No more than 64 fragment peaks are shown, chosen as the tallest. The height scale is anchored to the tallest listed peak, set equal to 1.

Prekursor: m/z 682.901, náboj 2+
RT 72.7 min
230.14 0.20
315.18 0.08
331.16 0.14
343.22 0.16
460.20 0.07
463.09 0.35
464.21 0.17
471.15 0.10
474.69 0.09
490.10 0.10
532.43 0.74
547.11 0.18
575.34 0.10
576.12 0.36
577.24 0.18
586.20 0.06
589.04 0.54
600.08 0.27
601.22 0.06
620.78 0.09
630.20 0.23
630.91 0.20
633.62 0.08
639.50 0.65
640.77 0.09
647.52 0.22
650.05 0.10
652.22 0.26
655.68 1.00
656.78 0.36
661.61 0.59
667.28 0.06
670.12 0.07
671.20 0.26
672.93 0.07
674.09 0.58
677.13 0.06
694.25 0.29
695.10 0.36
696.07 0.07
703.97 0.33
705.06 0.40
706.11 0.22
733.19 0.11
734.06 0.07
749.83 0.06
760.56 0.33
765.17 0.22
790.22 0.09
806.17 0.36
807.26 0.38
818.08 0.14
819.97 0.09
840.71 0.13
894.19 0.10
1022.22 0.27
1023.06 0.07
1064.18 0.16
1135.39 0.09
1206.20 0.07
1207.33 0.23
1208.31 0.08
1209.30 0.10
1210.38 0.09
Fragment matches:
490.10	y2
547.11	y3
694.25	y4
765.17	y5
894.19	y6
1022.22	y7
471.15	b2
600.08	b3
671.20	b4
818.08	b5
677.13	y4-NH3
315.18	a1
790.22	a5
674.09	parent-H2O^2
601.22	b3 M+1
1023.06	y7 M+1
Hits: {"[+229.1629]-IQEAFGNK[+229.1629]": "99%"}
Mods: a TMT 6/10/11-plex tag on the N-terminus and a TMT 6/10/11-plex tag on K8
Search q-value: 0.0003
Protein match: PI-PLC X domain-containing protein 2 (Plcxd2, B2RXA1)
Protein positions: 180-187
Species: Mus musculus
Neutral mass: 1363.787 Da

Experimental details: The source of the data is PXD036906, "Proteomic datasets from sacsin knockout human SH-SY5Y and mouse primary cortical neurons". This sample is of Mus musculus origin. enzyme=trypsin. Fragmentation was carried out by CID. MS2 resolution: low (0.5 m/z tolerance).